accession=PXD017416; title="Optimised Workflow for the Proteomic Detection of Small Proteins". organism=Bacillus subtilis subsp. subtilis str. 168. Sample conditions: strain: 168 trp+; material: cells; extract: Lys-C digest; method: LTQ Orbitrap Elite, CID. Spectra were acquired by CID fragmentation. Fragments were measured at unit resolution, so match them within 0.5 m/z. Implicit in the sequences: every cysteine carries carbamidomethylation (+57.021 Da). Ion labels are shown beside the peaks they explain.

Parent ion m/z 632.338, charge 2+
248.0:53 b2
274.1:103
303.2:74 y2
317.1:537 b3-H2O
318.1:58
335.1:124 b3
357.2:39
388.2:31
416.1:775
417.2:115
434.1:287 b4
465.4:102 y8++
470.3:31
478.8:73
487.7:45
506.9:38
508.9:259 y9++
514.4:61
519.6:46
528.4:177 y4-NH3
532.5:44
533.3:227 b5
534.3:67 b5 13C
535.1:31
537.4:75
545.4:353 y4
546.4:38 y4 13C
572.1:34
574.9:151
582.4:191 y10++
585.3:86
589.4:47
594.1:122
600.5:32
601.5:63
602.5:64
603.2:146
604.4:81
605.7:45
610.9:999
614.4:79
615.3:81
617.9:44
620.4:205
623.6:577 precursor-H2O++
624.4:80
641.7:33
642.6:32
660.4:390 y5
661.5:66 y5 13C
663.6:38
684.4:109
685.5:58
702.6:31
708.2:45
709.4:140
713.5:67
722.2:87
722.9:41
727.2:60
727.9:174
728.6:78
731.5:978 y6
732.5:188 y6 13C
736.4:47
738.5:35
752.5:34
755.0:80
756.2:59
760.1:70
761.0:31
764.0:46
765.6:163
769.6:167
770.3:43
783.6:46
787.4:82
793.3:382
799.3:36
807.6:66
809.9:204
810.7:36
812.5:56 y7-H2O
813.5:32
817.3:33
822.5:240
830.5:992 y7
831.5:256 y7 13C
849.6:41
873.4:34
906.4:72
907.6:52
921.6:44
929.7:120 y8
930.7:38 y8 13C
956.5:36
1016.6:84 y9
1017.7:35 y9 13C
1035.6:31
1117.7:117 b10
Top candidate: [+43.0058]-GFSVVADEIRK (confidence 90%)
Molecular formula: C55H90N16O18
Monoisotopic mass: 1262.6619 Da
Intensity explained: 47%
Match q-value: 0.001
Protein match: Putative sensory transducer protein YfmS (yfmS, O06477)
Protein positions: 204-214
Species: Bacillus subtilis
Observed mass: 1262.661 Da
Residues the ladder does not order: E8-I9